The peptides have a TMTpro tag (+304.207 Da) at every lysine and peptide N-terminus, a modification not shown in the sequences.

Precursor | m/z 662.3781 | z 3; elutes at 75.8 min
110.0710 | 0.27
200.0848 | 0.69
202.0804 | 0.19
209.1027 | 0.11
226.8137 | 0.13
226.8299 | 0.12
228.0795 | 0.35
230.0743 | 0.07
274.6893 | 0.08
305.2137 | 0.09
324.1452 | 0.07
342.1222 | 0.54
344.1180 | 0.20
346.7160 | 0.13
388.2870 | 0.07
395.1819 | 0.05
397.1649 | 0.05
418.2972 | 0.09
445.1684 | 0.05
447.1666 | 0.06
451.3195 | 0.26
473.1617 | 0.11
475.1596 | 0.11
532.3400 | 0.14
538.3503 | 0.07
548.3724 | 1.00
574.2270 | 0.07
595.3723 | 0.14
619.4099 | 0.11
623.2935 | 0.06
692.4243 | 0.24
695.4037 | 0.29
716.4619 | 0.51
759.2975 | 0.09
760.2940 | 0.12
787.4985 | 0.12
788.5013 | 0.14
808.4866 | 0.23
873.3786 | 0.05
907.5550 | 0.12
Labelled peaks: 451.3195 = y1; 538.3503 = y2; 595.3723 = y3; 692.4243 = y4; 346.7160 = y4²⁺; 418.2972 = b1; 532.3400 = b2; 695.4037 = b3; 808.4866 = b4; 907.5550 = b5; 305.2137 = whole tag
Peptide matches:
1) LNYLVVGDDPGSK | 99%
Elemental formula: C77[13C]14H147N17[15N]4O27
Mass error: -0.1 ppm
Cleavages seen: 9 of 12
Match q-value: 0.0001
Protein: DNA ligase (ligA, Q6MRL9)
Protein's organism: Bdellovibrio bacteriovorus

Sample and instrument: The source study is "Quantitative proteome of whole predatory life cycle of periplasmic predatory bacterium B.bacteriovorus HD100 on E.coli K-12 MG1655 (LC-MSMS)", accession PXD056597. This sample is of Bdellovibrio bacteriovorus HD100 origin. Recorded for this sample: strain: HD100 and K-12 MG1655; material: cell pellet; genotype: wild type; medium: Ca/HEPES buffer. Enzymatic digestion was performed using trypsin. Mass spectrometer used: Orbitrap Fusion Lumos.